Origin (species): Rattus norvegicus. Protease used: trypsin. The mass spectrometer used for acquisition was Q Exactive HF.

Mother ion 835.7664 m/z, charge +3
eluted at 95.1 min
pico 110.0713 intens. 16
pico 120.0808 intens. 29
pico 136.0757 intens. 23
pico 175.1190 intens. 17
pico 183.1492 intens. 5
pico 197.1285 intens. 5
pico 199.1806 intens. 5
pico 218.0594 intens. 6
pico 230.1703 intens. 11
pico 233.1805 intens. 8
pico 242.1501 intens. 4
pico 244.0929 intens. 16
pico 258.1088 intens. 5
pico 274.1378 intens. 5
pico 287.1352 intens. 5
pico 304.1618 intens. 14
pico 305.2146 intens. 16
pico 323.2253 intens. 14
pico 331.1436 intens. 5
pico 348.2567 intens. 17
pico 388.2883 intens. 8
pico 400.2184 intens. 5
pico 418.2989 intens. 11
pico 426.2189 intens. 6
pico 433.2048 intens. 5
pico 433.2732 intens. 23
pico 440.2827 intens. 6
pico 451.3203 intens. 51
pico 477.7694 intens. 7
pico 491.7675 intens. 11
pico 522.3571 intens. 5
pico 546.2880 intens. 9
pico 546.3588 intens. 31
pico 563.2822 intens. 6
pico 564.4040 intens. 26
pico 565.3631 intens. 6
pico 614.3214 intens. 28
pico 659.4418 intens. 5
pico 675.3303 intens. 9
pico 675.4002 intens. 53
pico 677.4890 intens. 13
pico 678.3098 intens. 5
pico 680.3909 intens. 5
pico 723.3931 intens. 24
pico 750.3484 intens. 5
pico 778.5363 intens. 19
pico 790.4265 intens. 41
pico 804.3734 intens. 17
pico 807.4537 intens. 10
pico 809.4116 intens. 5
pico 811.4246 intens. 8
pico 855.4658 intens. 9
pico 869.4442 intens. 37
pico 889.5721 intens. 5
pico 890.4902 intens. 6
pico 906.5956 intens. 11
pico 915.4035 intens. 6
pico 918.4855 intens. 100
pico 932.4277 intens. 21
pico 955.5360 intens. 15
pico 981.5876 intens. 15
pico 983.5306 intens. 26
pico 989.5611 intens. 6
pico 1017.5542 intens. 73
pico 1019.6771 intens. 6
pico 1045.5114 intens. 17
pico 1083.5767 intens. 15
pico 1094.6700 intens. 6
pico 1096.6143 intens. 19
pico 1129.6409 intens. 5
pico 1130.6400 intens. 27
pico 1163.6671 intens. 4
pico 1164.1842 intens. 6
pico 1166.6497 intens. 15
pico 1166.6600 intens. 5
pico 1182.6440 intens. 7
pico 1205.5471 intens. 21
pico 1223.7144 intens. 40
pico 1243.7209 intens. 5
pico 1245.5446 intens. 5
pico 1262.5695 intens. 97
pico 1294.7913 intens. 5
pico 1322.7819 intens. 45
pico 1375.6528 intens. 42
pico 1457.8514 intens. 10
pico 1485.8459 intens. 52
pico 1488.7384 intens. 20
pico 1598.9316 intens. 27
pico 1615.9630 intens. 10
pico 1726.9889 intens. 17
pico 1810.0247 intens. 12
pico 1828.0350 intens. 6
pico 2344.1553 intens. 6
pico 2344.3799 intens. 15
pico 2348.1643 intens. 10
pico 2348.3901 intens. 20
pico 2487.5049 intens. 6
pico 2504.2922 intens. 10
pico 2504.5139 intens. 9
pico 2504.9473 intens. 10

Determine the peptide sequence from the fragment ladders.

The precursor has m/z 835.7664 and charge 3+, which gives a neutral mass of 2504.277 Da.

In the y series, reading runs from the C-terminus and begins at water plus a proton (19.018):
y1 175.1190: +156.1012 = R
y2 304.1618: +129.0428 = E
y3 433.2048: +129.0430 = E
y4 546.2880: +113.0832 = L/I
y5 675.3303: +129.0423 = E
y6 804.3734: +129.0431 = E
y7 932.4277: +128.0543 = Q
y8 1045.5114: +113.0837 = L/I
y9 1205.5471: +160.0357 = C(+57.02)
y10 1262.5695: +57.0224 = G
y11 1375.6528: +113.0833 = L/I
y12 1488.7384: +113.0856 = L/I
Spacing between the final y ion and MH+: 1016.55 = an open gap

b ions in order from the N-terminus, measured from a proton (1.007):
b1 433.2732: +432.2659 = Q with the terminal +304.21
b2 546.3588: +113.0856 = L/I
b3 675.4002: +129.0414 = E
b4 790.4265: +115.0263 = D
b5 918.4855: +128.0590 = Q
b6 1017.5542: +99.0687 = V
b7 1130.6400: +113.0858 = L/I
b8 1243.7209: +113.0809 = L/I

The sequence assigned to this spectrum is [+304.2071]-QLEDQVLIGC[+57.0215]LQEELEER, and its computed mass is 2504.275 Da. Note that the steps do not separate L from I.

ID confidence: high, 99%
Annotated peaks: 175.12 is y1 | 304.16 is y2 | 433.20 is y3 | 546.29 is y4 | 675.33 is y5 | 804.37 is y6 | 932.43 is y7 | 1045.51 is y8 | 1205.55 is y9 | 1262.57 is y10 | 1375.65 is y11 | 1488.74 is y12 | 433.27 is b1 | 546.36 is b2 | 675.40 is b3 | 790.43 is b4 | 918.49 is b5 | 1017.55 is b6 | 1130.64 is b7 | 1243.72 is b8 | 287.14 is y2-NH3 | 915.40 is y7-NH3 | 1245.54 is y10-NH3 | 890.49 is a5 | 989.56 is a6 | 331.14 is internal IGC[+57.0215] | 305.21 is intact tag